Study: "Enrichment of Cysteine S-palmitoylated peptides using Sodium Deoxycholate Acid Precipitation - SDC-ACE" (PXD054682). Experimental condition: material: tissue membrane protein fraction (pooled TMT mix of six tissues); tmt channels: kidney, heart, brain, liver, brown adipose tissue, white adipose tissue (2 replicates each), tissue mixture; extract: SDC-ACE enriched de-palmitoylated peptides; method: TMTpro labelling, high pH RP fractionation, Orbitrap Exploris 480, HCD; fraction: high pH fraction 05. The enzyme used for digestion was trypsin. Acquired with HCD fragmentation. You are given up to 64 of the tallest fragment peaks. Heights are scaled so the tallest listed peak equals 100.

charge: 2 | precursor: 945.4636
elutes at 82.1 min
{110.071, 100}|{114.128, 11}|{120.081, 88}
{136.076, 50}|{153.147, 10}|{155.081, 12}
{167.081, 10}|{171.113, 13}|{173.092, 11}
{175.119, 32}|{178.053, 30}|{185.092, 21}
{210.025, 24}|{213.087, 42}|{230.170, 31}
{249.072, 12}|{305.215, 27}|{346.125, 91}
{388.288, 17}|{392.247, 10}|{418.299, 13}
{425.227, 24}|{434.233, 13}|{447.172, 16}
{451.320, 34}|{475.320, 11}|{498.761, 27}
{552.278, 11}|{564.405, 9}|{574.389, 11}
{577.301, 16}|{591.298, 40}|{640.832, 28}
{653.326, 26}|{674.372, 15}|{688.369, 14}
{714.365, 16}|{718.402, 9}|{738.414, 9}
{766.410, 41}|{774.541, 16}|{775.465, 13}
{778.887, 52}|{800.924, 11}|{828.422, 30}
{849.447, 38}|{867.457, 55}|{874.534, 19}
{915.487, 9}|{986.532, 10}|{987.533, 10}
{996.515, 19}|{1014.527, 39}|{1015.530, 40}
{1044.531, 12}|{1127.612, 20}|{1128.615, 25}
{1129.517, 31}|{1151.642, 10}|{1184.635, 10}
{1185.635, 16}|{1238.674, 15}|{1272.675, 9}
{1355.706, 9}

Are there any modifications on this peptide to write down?
Yes. What should be reported: a TMTpro tag on the N-terminus and carbamidomethylation on C2.

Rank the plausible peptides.
[TMTpro]-SC[Carbamidomethyl]TLTFLGSTATPDD
Estimated confidence: 0.99

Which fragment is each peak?
120.081 imm F | 249.072 y2 | 305.215 cleaved tag | 346.125 y3 | 392.247 b1 | 447.172 y4 | 552.278 b2 | 653.326 b3 | 738.414 a4 | 766.410 b4 | 849.447 b5-H2O | 867.457 b5 | 986.532 a6 | 987.533 a6 13C | 996.515 b6-H2O | 1014.527 b6 | 1015.530 b6 13C | 1127.612 b7 | 1128.615 b7 13C | 1184.635 b8

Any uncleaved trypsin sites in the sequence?
No site was missed.

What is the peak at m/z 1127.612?
Assignment for m/z 1127.612: b7, i.e. the first 7 residues (SCTLTFL), charge 1+.

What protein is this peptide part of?
N-acyl-aromatic-L-amino acid amidohydrolase (carboxylate-forming) (Acy3, Q91XE4, Mus musculus), residues 72 to 86.